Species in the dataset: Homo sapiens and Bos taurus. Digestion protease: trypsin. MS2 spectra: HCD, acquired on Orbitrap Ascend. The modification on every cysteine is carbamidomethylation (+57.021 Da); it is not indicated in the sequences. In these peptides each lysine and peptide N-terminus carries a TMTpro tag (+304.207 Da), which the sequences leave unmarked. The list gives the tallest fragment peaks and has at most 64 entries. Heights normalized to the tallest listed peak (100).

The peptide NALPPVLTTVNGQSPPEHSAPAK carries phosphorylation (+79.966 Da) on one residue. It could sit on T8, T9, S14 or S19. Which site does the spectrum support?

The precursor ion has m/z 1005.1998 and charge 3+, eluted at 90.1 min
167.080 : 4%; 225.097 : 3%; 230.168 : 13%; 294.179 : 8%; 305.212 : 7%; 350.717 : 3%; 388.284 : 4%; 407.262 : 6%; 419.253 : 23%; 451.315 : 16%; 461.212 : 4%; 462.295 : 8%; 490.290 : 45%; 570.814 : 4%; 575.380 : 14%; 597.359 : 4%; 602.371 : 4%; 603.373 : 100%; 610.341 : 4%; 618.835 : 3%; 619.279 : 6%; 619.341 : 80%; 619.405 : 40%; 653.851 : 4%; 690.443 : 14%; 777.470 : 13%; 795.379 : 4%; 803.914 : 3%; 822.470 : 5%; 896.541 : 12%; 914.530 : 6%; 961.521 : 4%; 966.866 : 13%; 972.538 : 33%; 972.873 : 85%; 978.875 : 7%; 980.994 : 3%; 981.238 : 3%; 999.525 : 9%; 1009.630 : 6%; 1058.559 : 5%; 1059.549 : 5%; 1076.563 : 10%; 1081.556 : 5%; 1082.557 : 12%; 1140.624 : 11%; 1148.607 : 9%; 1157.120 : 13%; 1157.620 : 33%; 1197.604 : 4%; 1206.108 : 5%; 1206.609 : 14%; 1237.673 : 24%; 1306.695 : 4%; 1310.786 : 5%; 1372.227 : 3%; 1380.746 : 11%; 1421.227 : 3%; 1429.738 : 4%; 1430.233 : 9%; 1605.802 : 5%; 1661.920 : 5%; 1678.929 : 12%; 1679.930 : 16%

When tested against y12 2+ at 795.379 and b10 at 1310.786, the placement at S14 holds and the placement at T9 does not. S14 accounts for y9 2+ at 619.341, y5 at 777.470 and y9 at 1237.673, which S19 cannot do. The site that agrees with y12 2+ at 795.379 and b10 at 1310.786 is S14 and not T8. NALPPVLTTVNGQS[+79.9663]PPEHSAPAK, with S14 as the site.

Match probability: 0.99
Ions assigned: int. HS (225.097), int. PPV (294.179), tag ion (305.212), int. LPPV (407.262), b1 (419.253), y1 (451.315), int. PPEH (461.212), a2 (462.295), b2 (490.290), y8 2+ (570.814), a3 (575.380), b3 (603.373), y9-H2O 2+ (610.341), int. PPEHSA (619.279), y9 2+ (619.341), y3 (619.405), y10-H3PO4 2+ (653.851), y4 (690.443), y5 (777.470), y12 2+ (795.379), b6 (896.541), y6 (914.530), precursor-H3PO4 3+ (972.538), precursor-H3PO4 3+ isotope (972.873), precursor-NH3 3+ (999.525), b7 (1009.630), y8 (1140.624), y20-H3PO4 2+ (1157.120), y20-H3PO4 2+ isotope (1157.620), y20-NH3 2+ (1197.604), y20 2+ (1206.108), y9 (1237.673), y10-H3PO4 (1306.695), b10 (1310.786), y13-H3PO4 (1605.802), b14-H3PO4 (1678.929), b14-H3PO4 isotope (1679.930)